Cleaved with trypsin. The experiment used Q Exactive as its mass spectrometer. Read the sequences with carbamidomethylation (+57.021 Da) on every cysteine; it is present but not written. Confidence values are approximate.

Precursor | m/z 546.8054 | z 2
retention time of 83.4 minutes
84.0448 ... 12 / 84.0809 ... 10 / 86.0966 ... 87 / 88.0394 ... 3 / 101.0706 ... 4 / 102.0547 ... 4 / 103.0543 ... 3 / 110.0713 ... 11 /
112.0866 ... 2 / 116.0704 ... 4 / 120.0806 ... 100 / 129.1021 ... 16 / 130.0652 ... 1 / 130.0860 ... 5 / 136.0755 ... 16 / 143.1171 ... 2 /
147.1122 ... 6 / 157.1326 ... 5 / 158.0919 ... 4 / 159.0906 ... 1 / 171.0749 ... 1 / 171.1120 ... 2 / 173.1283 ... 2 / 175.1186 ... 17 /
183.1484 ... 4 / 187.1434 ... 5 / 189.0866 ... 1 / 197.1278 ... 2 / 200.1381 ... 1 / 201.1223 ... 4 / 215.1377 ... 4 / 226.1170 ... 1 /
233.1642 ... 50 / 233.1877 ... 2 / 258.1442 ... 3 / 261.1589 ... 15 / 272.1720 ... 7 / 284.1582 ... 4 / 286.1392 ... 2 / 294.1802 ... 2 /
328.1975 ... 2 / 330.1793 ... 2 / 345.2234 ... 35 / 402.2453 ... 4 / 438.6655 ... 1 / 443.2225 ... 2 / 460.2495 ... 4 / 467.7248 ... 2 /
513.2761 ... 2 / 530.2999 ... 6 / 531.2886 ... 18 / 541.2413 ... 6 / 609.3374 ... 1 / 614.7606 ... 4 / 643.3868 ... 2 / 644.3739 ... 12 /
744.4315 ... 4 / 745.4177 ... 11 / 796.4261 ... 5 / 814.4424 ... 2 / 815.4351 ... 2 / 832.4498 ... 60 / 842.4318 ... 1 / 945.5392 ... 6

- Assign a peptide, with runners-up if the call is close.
  FLSTIADGIR
Estimated probability: 0.99

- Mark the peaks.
  immonium L/I 86.0966; immonium D 88.0394; immonium R-NH3 112.0866; immonium F 120.0806; internal-GI-CO 143.1171; y1-NH3 158.0919; internal-ST-H2O 171.0749; internal-GI 171.1120; internal-LS-CO 173.1283; y1 175.1186; internal-TI-CO 187.1434; internal-ST 189.0866; internal-TI-H2O 197.1278; internal-LS 201.1223; internal-TI 215.1377; a2 233.1642; b2 261.1589; internal-DGI 286.1392; y3-NH3 328.1975; b3-H2O 330.1793; y3 345.2234; y4-NH3 443.2225; y4 460.2495; y5-H2O 513.2761; y5 531.2886; y6 644.3739; y7 745.4177; y8-H2O 814.4424; y8 832.4498; y9 945.5392

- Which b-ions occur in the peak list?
  b2.

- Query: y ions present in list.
  y1, y3, y4, y5, y6, y7, y8 and y9.

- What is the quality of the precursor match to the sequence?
  Computed m/z 546.8060, giving -1.2 ppm error.